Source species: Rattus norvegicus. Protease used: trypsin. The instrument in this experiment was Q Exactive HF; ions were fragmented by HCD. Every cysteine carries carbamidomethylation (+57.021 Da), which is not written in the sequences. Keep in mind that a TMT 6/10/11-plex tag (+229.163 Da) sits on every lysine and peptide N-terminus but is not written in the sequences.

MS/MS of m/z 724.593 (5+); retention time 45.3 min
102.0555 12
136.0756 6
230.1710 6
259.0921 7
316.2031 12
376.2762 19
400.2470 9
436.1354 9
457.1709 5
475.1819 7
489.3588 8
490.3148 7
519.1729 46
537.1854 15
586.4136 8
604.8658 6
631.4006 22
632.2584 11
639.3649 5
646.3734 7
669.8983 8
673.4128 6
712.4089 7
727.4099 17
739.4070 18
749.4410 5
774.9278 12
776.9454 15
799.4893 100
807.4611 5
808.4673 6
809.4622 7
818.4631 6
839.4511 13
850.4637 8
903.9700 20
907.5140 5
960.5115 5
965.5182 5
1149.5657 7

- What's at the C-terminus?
  Lysine, K.

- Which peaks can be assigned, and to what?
  376.2762 y1 | 489.3588 y2 | 586.4136 y3 | 669.8983 y9++ | 727.4099 y10++ | 776.9454 y11++ | 850.4637 y12++ | 646.3734 b7++ | 739.4070 b9++ | 774.9278 b10++ | 839.4511 b11++ | 903.9700 b12++ | 960.5115 b13++ | 818.4631 y12-CH4SO++ | 102.0555 imm. E | 230.1710 intact tag

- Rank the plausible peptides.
    KLNFNSEGEAEELM[+15.9949]VDNWRPAQPLK 0.99

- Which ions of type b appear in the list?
  b7, b9, b10, b11, b12 and b13.

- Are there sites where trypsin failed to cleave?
  Uncut after K1; total 1.

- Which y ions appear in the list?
  y1, y2, y3, y9, y10, y11 and y12.

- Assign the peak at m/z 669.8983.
  Identity of m/z 669.8983: y9++ - the last 9 residues (NWRPAQPLK), charge 2+.